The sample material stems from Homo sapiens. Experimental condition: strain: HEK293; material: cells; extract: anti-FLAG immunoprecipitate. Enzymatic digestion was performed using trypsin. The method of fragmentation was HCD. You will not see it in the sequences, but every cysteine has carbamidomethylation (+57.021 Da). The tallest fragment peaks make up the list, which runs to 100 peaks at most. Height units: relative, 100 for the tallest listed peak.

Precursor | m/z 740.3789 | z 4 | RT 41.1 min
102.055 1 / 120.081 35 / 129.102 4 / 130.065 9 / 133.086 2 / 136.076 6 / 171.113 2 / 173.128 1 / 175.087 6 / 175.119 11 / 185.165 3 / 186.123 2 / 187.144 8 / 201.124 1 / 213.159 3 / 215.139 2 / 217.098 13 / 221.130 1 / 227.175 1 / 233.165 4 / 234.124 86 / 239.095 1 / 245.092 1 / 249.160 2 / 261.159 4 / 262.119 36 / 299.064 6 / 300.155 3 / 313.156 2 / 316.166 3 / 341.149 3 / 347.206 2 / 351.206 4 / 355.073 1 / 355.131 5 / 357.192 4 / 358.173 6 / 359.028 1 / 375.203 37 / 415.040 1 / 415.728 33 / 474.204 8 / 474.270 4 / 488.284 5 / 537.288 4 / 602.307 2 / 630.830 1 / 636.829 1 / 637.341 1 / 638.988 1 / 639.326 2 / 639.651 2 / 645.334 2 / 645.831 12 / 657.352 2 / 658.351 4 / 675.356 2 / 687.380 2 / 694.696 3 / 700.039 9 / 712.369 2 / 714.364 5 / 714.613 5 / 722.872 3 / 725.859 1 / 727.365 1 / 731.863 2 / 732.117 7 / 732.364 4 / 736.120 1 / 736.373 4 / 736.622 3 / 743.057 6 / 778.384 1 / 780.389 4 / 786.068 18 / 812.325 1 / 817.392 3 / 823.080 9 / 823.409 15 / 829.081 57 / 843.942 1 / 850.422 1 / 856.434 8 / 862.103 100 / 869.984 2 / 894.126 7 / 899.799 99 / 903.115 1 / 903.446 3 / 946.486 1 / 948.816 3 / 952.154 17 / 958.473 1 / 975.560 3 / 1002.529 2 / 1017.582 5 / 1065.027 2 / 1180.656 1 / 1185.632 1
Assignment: NFLVEEEQRQLQELEKDEREQLR
Match confidence: 0.99
Competing matches: none close
Precursor error: +0.7 ppm
Explained intensity: 72%
Bond coverage: 14 of 22
Organism: Homo sapiens
Order taken from the database: R9-Q12, L14-E15, K16-D17, R19-L22
Interpreted peaks: 175.119 [y(1)], 351.206 [y(5)(2+)], 415.728 [y(6)(2+)], 537.288 [y(8)(2+)], 658.351 [y(10)(2+)], 722.872 [y(11)(2+)], 657.352 [y(15)(3+)], 700.039 [y(16)(3+)], 743.057 [y(17)(3+)], 786.068 [y(18)(3+)], 829.081 [y(19)(3+)], 862.103 [y(20)(3+)], 899.799 [y(21)(3+)], 948.816 [y(22)(3+)], 262.119 [b(2)], 375.203 [b(3)], 474.270 [b(4)], 1065.027 [b(17)(2+)], 714.364 [y(11)-NH3(2+)], 778.384 [y(12)-NH3(2+)], 245.092 [b(2)-NH3], 357.192 [b(3)-H2O], 358.173 [b(3)-NH3], 234.124 [a(2)], 347.206 [a(3)], 736.120 [precursor-NH3(4+)], 185.165 [internal-LV-CO], 213.159 [internal-LV], 233.165 [internal-FL-CO], 261.159 [internal-FL], 102.055 [immonium E], 120.081 [immonium F], 736.373 [precursor-NH3(4+) M+1], 736.622 [precursor-NH3(4+) M+2]